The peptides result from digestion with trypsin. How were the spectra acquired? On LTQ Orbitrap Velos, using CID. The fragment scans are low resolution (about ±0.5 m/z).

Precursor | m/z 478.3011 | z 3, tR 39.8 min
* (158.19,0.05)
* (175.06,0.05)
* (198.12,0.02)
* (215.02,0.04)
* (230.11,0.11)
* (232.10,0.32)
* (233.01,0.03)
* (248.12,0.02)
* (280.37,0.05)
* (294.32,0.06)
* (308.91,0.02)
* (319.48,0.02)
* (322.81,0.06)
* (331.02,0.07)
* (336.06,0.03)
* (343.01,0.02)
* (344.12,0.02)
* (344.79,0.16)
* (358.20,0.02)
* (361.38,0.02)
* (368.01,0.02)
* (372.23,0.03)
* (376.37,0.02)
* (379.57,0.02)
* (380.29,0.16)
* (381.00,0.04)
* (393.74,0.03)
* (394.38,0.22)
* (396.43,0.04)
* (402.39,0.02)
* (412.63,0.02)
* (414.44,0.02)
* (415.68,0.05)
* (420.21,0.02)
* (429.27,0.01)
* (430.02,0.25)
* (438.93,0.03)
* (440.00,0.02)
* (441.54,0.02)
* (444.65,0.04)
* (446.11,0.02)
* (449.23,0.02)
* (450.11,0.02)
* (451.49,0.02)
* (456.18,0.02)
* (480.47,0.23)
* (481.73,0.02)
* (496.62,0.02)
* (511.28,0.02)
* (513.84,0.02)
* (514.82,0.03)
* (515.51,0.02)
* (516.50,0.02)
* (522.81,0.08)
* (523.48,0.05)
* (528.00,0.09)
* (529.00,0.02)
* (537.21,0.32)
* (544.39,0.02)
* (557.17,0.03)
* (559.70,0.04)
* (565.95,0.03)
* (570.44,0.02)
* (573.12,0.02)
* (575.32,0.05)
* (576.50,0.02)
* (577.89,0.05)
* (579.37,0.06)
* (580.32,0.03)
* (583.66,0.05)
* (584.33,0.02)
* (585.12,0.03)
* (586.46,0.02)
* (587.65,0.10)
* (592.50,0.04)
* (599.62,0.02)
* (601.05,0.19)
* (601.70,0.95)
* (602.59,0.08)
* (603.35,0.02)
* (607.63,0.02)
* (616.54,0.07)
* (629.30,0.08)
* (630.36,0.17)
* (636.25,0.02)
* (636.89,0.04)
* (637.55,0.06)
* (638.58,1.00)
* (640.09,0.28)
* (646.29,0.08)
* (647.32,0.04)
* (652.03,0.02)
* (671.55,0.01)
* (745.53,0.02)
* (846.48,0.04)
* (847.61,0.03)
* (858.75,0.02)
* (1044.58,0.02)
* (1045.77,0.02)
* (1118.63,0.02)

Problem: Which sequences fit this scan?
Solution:
#1 [TMT6plex]-K[TMT6plex]TVATLEGR (prob. 99%)

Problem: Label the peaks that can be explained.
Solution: 175.06 [y1+], 232.10 [y2+], 344.79 [b2++], 394.38 [b3++], 430.02 [b4++], 480.47 [b5++], 528.00 [b6-H2O++], 537.21 [b6++], 575.32 [y5+], 576.50 [y5+ isotope], 587.65 [b1+], 601.70 [b7++], 629.30 [y6-NH3+], 630.36 [b8++], 646.29 [y6+], 647.32 [y6+ isotope], 846.48 [y8+], 847.61 [y8+ isotope]

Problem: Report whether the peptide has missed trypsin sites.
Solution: 1 found, after K1.

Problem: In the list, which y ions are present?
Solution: y1, y2, y5, y6 and y8.

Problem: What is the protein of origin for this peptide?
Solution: Photosystem I reaction center subunit III (PCAL00307_LOCUS15782, A0A7S4A0R8), residues 82 to 90.